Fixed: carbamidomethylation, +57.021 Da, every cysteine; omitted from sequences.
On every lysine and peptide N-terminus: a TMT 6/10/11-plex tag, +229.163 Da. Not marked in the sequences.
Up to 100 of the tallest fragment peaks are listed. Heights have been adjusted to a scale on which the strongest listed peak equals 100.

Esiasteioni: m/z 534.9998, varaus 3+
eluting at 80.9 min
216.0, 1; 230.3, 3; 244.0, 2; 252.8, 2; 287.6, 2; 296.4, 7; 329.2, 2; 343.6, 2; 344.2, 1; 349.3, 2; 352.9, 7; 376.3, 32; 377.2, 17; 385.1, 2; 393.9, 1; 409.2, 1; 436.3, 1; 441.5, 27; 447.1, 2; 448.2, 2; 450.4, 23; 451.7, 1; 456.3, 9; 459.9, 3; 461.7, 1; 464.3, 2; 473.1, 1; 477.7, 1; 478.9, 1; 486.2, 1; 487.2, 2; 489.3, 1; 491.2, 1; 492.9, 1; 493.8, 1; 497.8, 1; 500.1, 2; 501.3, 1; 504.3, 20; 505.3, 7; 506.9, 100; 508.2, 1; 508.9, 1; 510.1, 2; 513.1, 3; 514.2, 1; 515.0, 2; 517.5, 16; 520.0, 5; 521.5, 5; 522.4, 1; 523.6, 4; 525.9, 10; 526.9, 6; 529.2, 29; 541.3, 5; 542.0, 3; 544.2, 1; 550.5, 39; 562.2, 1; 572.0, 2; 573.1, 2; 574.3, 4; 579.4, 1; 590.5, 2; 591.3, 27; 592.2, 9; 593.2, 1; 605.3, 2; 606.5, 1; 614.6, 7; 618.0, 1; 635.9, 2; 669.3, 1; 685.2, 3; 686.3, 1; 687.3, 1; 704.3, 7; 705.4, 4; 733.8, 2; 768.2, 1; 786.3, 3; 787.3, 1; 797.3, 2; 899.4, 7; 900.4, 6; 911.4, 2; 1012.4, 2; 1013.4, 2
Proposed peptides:
#1 NDIITIISQK: 0.99
Theoretical neutral mass: 1601.9758 Da
Matched intensity: 67%
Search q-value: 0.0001
Protein: Small G protein signaling modulator 3 (Sgsm3, Q8VCZ6)
Measured neutral mass: 1601.978 Da
Order not fixed by the main ion series: N1-I4
Fragment annotation: {"b7++": 506.9, "b8++": 550.5, "y1": 376.3, "precursor-H2O+++": 529.2, "b6-H2O++": 441.5, "y3": 591.3, "b6++": 450.4, "y2": 504.3, "y3 iso1": 592.2, "y4++": 352.9, "b6": 899.4, "y4": 704.3, "y2 iso1": 505.3, "b8-H2O++": 541.3, "y3-NH3": 574.3, "y4 iso1": 705.4, "b5": 786.3, "y6++": 459.9, "b4": 685.2, "y2++": 252.8, "b5 iso1": 787.3, "b4 iso1": 686.3}

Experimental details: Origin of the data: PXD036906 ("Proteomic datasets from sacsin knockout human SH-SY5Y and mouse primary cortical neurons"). The sample originates from Mus musculus. Cleavage enzyme: trypsin. Fragmentation was done with CID. MS2 resolution: low (0.5 m/z tolerance).